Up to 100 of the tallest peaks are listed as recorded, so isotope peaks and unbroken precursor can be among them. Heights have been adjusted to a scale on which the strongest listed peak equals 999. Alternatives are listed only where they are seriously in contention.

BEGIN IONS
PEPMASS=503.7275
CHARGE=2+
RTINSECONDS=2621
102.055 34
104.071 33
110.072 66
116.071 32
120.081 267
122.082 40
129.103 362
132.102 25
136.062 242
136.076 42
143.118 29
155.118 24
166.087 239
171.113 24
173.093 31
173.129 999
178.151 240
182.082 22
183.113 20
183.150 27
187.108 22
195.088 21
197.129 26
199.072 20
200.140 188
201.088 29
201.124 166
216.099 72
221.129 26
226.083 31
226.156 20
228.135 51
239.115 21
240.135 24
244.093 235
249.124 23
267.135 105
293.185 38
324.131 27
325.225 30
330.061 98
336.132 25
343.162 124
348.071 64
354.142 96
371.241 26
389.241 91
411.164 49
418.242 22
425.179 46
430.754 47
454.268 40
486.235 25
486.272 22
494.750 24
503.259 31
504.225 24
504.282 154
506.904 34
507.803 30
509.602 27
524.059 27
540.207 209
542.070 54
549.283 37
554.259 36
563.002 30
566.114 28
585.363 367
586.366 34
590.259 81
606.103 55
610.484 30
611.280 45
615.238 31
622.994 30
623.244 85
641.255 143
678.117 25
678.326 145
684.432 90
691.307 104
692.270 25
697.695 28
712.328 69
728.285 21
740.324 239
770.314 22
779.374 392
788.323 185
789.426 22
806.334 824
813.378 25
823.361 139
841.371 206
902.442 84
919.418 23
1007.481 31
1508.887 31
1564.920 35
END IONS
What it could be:
  SIDTHGETF | confident
PTMs: none | Mass error: +0.1 ppm | Share of listed intensity explained: 46% | Cleavages seen: 8 of 8 | From protein: Exocyst complex component 5 (EXOC5, O00471) | Location: 402-410 | Order taken from the database: none
Interpreted peaks: 102.055 Imm-E, 110.072 Imm-H, 120.081 Imm-F, 166.087 y1+, 173.129 a2+, 183.113 b2-H2O+, 195.088 int. HG, 201.124 b2+, 239.115 int. TH, 249.124 y2-H2O+, 267.135 y2+, 324.131 int. HGE, 336.132 int. DTH-H2O, 354.142 int. DTH, 411.164 int. DTHG, 425.179 int. THGE, 554.259 b5+, 590.259 y5+, 611.280 b6+, 691.307 y6+, 712.328 a7+, 740.324 b7+, 788.323 y7-H2O+, 806.334 y7+, 813.378 a8+, 823.361 b8-H2O+, 841.371 b8+, 919.418 y8+

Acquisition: The sample was prepared from Homo sapiens. The sample: strain: HCT116; material: colon cancer cells. No protease step here; the peptides were measured undigested. MS/MS acquired on Orbitrap Fusion Lumos.